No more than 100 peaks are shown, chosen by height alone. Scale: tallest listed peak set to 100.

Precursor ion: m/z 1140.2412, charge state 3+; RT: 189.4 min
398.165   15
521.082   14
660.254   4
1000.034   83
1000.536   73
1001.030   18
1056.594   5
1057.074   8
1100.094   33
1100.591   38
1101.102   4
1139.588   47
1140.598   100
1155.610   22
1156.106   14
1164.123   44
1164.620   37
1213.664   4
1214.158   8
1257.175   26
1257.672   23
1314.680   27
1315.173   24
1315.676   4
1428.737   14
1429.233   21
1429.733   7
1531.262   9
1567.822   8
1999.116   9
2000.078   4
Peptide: ETQGFDLDSVQSLPTQTVAAEAAC[+57.0215]RPVTVSLK (prob. 0.90)
Elemental formula: C146H240N40O52S | Theoretical neutral mass: 3417.7086 Da | Mass error: -2.0 ppm | Matched intensity: 73% | Bonds covered: 8 of 31 | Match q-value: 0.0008 | Protein match: SH3b domain-containing protein (PP_1245, Q88NG4) | Location: 241-272 | Observed mass: 3417.702 Da | Order not shown by the fragments: E1-F5, D6-L7, P14-K32
Peak assignments:
y19²⁺	1000.034
y20²⁺ +L	1056.594
y21²⁺ +S	1100.094
y22²⁺ +Q	1164.123
y23²⁺ +V	1213.664
y24²⁺ +S	1257.175
y25²⁺ +D	1314.680
y27²⁺ +DL	1428.737
y22-NH3²⁺	1155.610
b4-H2O	398.165
b6-H2O	660.254
y19²⁺+i	1000.536
y19²⁺+2i	1001.030
y21²⁺+i	1100.591
y21²⁺+2i	1101.102
y22-NH3²⁺+i	1156.106
y22²⁺+i	1164.620
y23²⁺+i	1214.158
y24²⁺+i	1257.672
y25²⁺+i	1315.173
y25²⁺+2i	1315.676
y27²⁺+i	1429.233
y27²⁺+2i	1429.733

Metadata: Species of origin: Pseudomonas putida KT2440. Recorded for this sample: strain: PaW85 (KT2440 isogenic); material: whole cells; genotype: rluA deletion; medium: M9 glucose + casamino acids; time: mid-log phase. Protease used: trypsin. Instrument of acquisition: LTQ Orbitrap XL.